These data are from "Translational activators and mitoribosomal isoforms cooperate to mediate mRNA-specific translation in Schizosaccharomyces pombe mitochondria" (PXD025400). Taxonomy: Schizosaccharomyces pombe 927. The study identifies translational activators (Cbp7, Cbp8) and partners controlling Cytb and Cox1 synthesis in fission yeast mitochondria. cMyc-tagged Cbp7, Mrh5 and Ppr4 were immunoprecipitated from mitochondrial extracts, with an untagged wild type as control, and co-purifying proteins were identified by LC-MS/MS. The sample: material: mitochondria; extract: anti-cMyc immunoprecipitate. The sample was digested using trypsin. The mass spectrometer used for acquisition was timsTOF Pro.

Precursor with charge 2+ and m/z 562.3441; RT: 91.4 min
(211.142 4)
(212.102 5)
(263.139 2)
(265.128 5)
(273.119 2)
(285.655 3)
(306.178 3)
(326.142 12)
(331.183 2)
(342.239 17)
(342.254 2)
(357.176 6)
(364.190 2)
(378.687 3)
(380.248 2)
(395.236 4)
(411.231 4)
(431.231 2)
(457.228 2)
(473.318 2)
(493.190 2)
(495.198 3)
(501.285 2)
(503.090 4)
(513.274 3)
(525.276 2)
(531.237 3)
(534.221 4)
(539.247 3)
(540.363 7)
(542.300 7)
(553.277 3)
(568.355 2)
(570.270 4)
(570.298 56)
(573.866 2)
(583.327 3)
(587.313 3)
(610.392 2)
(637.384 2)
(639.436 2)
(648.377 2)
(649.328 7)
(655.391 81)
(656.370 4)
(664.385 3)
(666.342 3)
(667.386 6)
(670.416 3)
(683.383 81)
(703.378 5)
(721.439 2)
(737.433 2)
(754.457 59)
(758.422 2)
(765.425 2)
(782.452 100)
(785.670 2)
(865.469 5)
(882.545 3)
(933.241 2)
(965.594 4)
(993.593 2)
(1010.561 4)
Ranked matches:
  DRALNIVPIL | 0.90
Backbone bonds with an ion: 3 of 9; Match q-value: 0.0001; From protein: V-type proton ATPase subunit d (vma6, O13753); Position in protein: 334-343; Residues whose order the peaks leave open: D1-N5, P8-L10
Fragment matches:
PI internal: 211.142
b(5)++: 285.655
b(3)-NH3: 326.142
y(3): 342.239
a(5): 542.300
b(5)-NH3: 553.277
b(5): 570.298
a(6): 655.391
b(6): 683.383
a(7): 754.457
b(7)-NH3: 765.425
b(7): 782.452